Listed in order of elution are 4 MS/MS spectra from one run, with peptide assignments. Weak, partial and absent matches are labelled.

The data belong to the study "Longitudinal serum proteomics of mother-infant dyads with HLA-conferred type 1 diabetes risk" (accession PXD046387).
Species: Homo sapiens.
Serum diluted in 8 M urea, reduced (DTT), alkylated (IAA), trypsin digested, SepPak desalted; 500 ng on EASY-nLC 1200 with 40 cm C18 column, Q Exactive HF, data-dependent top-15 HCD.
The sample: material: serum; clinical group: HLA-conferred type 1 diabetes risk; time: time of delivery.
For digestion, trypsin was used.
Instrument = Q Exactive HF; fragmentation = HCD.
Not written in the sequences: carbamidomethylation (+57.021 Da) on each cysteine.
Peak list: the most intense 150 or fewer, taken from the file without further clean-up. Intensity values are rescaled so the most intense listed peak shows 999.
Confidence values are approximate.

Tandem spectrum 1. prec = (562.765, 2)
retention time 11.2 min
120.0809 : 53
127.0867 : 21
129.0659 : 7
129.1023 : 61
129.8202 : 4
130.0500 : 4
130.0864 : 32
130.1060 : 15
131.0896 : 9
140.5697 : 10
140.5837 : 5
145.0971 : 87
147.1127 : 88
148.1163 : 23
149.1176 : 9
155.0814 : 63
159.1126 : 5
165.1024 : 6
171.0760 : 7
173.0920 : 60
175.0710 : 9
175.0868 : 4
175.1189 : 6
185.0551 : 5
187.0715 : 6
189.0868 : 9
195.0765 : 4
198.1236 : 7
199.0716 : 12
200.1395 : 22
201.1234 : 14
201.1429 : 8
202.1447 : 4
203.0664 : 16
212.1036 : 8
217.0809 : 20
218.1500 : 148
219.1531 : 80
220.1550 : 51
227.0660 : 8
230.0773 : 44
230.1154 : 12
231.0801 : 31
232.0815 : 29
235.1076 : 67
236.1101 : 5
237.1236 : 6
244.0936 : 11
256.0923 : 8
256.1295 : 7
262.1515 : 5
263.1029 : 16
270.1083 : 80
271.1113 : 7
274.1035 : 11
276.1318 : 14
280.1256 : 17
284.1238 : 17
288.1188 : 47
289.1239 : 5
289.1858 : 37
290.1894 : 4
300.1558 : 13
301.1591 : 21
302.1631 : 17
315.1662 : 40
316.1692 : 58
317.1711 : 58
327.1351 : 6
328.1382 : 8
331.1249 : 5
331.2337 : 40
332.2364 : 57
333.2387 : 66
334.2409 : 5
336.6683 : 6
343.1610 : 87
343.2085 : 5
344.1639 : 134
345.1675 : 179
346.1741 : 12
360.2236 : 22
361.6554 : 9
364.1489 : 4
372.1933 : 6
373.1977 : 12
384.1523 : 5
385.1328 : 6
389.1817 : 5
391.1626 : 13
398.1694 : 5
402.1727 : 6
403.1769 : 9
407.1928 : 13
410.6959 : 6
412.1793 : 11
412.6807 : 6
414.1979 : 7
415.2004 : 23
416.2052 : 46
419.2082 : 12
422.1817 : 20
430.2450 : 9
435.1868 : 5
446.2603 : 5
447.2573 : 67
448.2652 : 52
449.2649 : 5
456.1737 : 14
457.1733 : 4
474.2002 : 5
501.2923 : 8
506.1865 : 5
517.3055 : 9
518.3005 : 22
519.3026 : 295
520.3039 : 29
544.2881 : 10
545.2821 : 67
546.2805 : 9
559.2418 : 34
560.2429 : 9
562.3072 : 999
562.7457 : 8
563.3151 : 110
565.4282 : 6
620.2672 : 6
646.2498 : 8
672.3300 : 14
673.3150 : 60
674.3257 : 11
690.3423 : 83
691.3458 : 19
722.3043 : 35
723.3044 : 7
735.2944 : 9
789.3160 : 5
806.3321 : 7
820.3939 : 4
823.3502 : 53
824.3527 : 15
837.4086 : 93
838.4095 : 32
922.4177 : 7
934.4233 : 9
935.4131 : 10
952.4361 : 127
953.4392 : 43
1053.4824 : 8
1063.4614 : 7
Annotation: y1 147.1127; y2 218.1500; y3 289.1858; y4 360.2236; y5 447.2573; y7 690.3423; y8 837.4086; y8^2+ 419.2082; y9 952.4361; y10 1053.4824; b2 173.0920; b3 288.1188; b4 435.1868; y1-H2O 129.1023; y1-NH3 130.0864; y2-H2O 200.1395; y2-NH3 201.1234; y7-H2O 672.3300; y7-NH3 673.3150; y7-H2O^2+ 336.6683; y8-NH3^2+ 410.6959; y9-H2O 934.4233; y9-NH3 935.4131; b2-H2O 155.0814; b3-H2O 270.1083; a2 145.0971; a4 407.1928; SAA-H2O internal 212.1036; SAA internal 230.1154; DSA-H2O internal 256.0923; DSA internal 274.1035; QDS internal 331.1249; TDF internal 364.1489; DFQ internal 391.1626; DFQD internal 506.1865; Imm-F 120.0809; y1-NH3 iso1 131.0896; y1 iso1 148.1163; y2-H2O iso1 201.1429; b3-H2O iso1 271.1113; b3 iso1 289.1239; y3 iso1 290.1894; y7 iso1 691.3458; y8 iso1 838.4095; y9 iso1 953.4392
Suggested sequence: ATDFQDSAAAK
Match confidence: 99%
Formula: C47H73N13O19
Intensity explained: 31%
Source protein: Alpha-1-antichymotrypsin (SERPINA3, P01011)
Protein positions: 167-177
Taxon: Homo sapiens
Termini: one end was not made by the enzyme
Order not shown by the fragments: Q5-D6

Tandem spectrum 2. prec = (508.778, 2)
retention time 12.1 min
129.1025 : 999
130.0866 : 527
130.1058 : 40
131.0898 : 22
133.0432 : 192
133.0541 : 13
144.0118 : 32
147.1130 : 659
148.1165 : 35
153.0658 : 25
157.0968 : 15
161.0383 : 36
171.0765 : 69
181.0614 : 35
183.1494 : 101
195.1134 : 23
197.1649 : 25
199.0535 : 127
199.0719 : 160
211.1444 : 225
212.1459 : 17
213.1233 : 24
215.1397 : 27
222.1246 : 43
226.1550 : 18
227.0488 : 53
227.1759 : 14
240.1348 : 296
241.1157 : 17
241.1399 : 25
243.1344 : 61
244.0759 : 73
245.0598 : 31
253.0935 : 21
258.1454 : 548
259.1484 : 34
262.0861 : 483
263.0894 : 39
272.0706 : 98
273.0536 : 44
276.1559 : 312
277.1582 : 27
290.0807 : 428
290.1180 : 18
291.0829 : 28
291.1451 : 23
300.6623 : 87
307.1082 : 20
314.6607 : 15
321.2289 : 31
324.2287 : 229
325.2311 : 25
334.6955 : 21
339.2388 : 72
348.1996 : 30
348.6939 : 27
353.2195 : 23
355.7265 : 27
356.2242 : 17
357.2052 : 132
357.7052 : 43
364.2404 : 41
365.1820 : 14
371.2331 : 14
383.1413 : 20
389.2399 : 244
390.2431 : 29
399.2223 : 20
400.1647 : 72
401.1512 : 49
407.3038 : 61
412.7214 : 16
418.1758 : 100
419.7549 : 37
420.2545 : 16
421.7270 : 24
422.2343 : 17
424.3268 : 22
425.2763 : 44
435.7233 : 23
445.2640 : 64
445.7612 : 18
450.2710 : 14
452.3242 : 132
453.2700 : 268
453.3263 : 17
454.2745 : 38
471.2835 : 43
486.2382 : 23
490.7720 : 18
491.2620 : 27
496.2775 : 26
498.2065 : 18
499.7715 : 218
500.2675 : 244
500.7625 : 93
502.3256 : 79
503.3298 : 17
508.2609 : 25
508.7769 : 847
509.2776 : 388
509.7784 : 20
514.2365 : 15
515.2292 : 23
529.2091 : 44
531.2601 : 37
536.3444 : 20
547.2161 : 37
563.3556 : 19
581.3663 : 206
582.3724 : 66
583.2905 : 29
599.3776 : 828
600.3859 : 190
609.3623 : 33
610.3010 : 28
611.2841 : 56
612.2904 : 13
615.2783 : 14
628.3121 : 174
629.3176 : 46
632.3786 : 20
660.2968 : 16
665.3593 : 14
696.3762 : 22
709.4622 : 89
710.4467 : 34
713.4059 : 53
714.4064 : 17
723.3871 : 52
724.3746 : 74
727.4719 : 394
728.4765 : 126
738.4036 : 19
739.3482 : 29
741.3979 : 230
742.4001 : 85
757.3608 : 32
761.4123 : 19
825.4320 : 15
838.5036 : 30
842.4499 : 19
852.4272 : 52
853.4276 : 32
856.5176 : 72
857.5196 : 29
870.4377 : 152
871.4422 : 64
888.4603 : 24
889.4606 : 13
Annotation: y1 147.1130; y2 276.1559; y3 389.2399; y4 502.3256; y5 599.3776; y6 727.4719; y6^2+ 364.2404; y7 856.5176; b2 290.0807; b3 418.1758; b4 515.2292; b5 628.3121; b5^2+ 314.6607; b6 741.3979; b7 870.4377; b7^2+ 435.7233; y1-H2O 129.1025; y1-NH3 130.0866; y2-H2O 258.1454; y3-H2O 371.2331; y5-H2O 581.3663; y6-H2O 709.4622; y6-NH3 710.4467; y6-NH3^2+ 355.7265; y7-H2O 838.5036; y7-H2O^2+ 419.7549; b2-H2O 272.0706; b3-H2O 400.1647; b3-NH3 401.1512; b4-NH3 498.2065; b5-H2O 610.3010; b5-NH3 611.2841; b6-H2O 723.3871; b6-NH3 724.3746; b7-H2O 852.4272; a1 133.0432; a2 262.0861; a6 713.4059; a7 842.4499; parent-H2O^2+ 499.7715; parent-NH3^2+ 500.2675; parent^2+ 508.7769; PL-CO internal 183.1494; PL internal 211.1444; LE-CO internal 215.1397; KP internal 226.1550; LL internal 227.1759; LE internal 243.1344; PLL internal 324.2287; KPL internal 339.2388; KPLL internal 452.3242; PLLE internal 453.2700; y1-H2O iso1 130.1058; y1-NH3 iso1 131.0898; y1 iso1 148.1165; PL internal iso1 212.1459; y2-H2O iso1 259.1484; a2 iso1 263.0894; y2 iso1 277.1582; b2 iso1 291.0829; PLL internal iso1 325.2311; y3 iso1 390.2431; y7-H2O^2+ iso1 420.2545; KPLL internal iso1 453.3263; PLLE internal iso1 454.2745; y4 iso1 503.3298; parent^2+ iso1 509.2776; parent^2+ iso2 509.7784; y5-H2O iso1 582.3724; y5 iso1 600.3859; b5-NH3 iso1 612.2904; b5 iso1 629.3176; a6 iso1 714.4064; y6 iso1 728.4765; b6 iso1 742.4001; b7-H2O iso1 853.4276; y7 iso1 857.5196; b7 iso1 871.4422
Suggested sequence: CEKPLLEK
Match confidence: 99%
Formula: C44H77N11O14S
Intensity explained: 81%
Source protein: Albumin (ALB, P02768)
Protein positions: 303-310
Taxon: Homo sapiens
Termini: one end was not made by the enzyme
Order not shown by the fragments: none

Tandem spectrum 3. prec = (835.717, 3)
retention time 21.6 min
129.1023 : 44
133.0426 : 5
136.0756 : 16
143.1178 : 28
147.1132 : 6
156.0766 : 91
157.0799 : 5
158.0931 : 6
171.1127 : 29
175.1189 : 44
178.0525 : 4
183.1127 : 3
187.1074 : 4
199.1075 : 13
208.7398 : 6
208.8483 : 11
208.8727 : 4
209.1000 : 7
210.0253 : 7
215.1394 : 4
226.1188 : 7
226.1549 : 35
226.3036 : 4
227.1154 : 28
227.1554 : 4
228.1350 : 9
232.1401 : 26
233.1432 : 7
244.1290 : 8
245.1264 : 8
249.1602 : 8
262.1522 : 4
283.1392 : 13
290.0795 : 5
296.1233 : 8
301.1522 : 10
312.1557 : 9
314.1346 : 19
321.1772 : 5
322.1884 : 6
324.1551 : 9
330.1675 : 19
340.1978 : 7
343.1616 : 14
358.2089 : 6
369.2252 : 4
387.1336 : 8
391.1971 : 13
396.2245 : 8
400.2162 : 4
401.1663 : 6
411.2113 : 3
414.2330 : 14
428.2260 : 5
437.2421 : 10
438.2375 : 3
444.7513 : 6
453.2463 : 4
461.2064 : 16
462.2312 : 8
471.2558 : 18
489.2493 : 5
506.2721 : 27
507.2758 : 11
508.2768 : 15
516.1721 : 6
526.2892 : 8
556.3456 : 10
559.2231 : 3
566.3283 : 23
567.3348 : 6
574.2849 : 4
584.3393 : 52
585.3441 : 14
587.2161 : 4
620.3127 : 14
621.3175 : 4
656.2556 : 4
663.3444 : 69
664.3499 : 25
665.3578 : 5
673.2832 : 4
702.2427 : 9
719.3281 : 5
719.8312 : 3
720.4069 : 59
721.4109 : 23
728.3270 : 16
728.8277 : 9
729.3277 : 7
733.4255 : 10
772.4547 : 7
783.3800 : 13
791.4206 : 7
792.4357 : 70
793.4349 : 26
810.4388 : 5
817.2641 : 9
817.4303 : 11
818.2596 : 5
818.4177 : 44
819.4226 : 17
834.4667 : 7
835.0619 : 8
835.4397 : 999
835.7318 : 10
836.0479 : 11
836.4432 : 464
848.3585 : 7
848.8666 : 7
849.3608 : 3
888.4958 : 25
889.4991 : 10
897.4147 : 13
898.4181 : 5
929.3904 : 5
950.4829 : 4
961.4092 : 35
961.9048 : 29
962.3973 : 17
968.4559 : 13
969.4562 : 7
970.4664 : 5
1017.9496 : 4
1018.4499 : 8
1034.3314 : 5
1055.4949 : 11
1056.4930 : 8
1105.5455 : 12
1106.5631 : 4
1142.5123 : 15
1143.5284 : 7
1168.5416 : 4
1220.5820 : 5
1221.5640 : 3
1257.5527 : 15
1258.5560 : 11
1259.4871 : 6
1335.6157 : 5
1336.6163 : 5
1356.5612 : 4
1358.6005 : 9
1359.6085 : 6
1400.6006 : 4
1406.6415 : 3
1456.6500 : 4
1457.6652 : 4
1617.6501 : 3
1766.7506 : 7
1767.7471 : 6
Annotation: y1 156.0766; y2 227.1154; y3 340.1978; y6 663.3444; y7^2+ 396.2245; y8 888.4958; y8^2+ 444.7513; y10 1105.5455; y11 1220.5820; y13 1406.6415; y15^2+ 848.3585; y17^2+ 961.4092; y18^2+ 1017.9496; b2 171.1127; b3 228.1350; b4 343.1616; b5 471.2558; b6 584.3393; b8 810.4388; b13 1400.6006; b15 1617.6501; y3-H2O 322.1884; y4-H2O^2+ 226.1188; b5-H2O 453.2463; b6-H2O 566.3283; a2 143.1178; a6 556.3456; GDK internal 301.1522; PPE internal 324.1551; PEC internal 387.1336; VGDK internal 400.2162; GDKL internal 414.2330; PPEI internal 437.2421; PPEIA internal 508.2768; PECEA internal 587.2161; PECEAD internal 702.2427; Imm-C(cam) 133.0426; y1 iso1 157.0799; b6-H2O iso1 567.3348; b6 iso1 585.3441; y6 iso1 664.3499; y6 iso2 665.3578; y15^2+ iso1 848.8666; y15^2+ iso2 849.3608; y8 iso1 889.4991; y17^2+ iso1 961.9048; y18^2+ iso1 1018.4499
Suggested sequence: AVGDKLPECEADDGCPKPPEIAH
Match confidence: 99%
Formula: C105H165N29O38S2
Intensity explained: 22%
Source protein: Haptoglobin (HP, P00738)
Protein positions: 78-100
Taxon: Homo sapiens
Termini: one end was not made by the enzyme
Order not shown by the fragments: A1-V2, P7-E8, C9-E10, A11-D12, G14-C15, P18-E20

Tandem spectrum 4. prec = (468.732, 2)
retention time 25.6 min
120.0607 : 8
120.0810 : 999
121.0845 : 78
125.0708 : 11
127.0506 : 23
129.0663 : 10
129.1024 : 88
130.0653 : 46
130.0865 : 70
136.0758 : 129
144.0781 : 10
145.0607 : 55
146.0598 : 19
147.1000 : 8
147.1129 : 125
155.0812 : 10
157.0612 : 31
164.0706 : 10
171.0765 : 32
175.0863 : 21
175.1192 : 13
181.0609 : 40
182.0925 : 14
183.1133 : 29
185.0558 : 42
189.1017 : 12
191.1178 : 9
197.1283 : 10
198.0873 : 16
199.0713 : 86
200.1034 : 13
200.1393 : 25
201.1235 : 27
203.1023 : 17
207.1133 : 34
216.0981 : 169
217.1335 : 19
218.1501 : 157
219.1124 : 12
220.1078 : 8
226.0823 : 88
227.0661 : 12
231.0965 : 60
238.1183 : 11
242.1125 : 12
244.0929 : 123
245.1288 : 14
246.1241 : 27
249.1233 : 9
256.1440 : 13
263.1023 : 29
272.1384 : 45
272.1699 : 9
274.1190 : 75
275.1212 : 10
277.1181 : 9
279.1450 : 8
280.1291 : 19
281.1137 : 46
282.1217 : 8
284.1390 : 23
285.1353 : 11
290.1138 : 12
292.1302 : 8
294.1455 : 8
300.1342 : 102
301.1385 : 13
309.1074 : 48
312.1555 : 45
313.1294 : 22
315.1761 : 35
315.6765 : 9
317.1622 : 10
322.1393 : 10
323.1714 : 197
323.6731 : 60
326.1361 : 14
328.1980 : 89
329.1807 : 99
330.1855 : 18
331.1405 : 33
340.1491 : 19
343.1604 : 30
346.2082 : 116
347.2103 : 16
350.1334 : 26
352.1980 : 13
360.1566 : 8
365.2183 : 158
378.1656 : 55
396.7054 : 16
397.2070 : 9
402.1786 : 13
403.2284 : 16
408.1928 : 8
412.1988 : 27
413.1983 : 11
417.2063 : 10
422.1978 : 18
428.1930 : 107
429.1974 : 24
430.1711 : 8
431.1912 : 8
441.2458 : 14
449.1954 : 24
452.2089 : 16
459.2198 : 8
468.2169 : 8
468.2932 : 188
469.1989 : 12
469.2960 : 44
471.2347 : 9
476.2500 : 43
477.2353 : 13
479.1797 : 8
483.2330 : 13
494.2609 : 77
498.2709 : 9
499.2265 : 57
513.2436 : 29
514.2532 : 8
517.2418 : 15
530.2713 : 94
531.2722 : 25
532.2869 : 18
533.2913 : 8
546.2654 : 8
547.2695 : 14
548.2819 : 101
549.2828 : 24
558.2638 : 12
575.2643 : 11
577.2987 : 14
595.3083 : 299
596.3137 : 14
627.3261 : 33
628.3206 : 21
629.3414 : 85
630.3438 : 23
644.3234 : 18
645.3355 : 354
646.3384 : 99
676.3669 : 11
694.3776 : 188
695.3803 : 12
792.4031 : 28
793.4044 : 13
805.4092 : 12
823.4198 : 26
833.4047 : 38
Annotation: y1 147.1129; y2 218.1501; y3 346.2082; y4 548.2819; y5 645.3355; y5^2+ 323.1714; y6 792.4031; y6^2+ 396.7054; b2 145.0607; b3 292.1302; y1-H2O 129.1024; y1-NH3 130.0865; y2-H2O 200.1393; y2-NH3 201.1235; y3-H2O 328.1980; y3-NH3 329.1807; y4-H2O 530.2713; b2-H2O 127.0506; b3-H2O 274.1190; QA internal 200.1034; FP-CO internal 217.1335; FP internal 245.1288; PW(ox)-CO internal 272.1384; PW(ox) internal 300.1342; W(ox)Q internal 331.1405; W(ox)QA internal 402.1786; PW(ox)Q internal 428.1930; PW(ox)QA internal 499.2265; FPW(ox)Q internal 575.2643; Imm-F 120.0810; Imm-F iso1 121.0845; b3-H2O iso1 275.1212; PW(ox) internal iso1 301.1385; y5^2+ iso1 323.6731; y3-NH3 iso1 330.1855; y3 iso1 347.2103; y6^2+ iso1 397.2070; PW(ox)Q internal iso1 429.1974; y4-H2O iso1 531.2722; y4 iso1 549.2828; y5 iso1 646.3384; y6 iso1 793.4044
Suggested sequence: GSFPW(ox)QAK
Match confidence: 70%
Alternatives: something unlisted (30%)